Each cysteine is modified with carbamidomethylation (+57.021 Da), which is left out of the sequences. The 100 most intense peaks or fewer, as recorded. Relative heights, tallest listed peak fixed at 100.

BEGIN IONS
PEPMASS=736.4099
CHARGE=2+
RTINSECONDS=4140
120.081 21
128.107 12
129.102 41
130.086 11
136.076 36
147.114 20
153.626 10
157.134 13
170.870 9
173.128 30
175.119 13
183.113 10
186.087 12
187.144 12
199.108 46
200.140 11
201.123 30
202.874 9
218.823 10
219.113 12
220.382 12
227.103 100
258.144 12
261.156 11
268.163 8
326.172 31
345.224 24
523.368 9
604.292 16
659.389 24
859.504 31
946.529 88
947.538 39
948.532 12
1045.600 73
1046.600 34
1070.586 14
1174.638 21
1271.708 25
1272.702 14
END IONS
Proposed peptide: VTPEVSSINTVGLR - firm
Theoretical neutral mass: 1470.8042 Da
Bonds covered: 8 of 13
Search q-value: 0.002
Neutral mass: 1470.805 Da
Cleavage: one end was not made by the enzyme
Order taken from the database: V1-T2, S7-I8, N9-V11, G12-L13
Annotation: 175.119 -> y1+, 345.224 -> y3+, 659.389 -> y6+, 859.504 -> y8+, 946.529 -> y9+, 1045.600 -> y10+, 1174.638 -> y11+, 1271.708 -> y12+, 201.123 -> b2+, 183.113 -> b2-H2O+, 173.128 -> a2+, 199.108 -> internal-TP, 227.103 -> internal-PE, 258.144 -> internal-TVG, 326.172 -> internal-PEV, 947.538 -> y9+ M+1, 1046.600 -> y10+ M+1, 1272.702 -> y12+ M+1

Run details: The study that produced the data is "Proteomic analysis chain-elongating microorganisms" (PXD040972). Sample conditions: organism: Clostridium kluyveri-dominated enrichment culture; material: cell pellet; medium: mineral medium. For digestion, trypsin was used. Fragmentation: HCD; instrument: Q Exactive.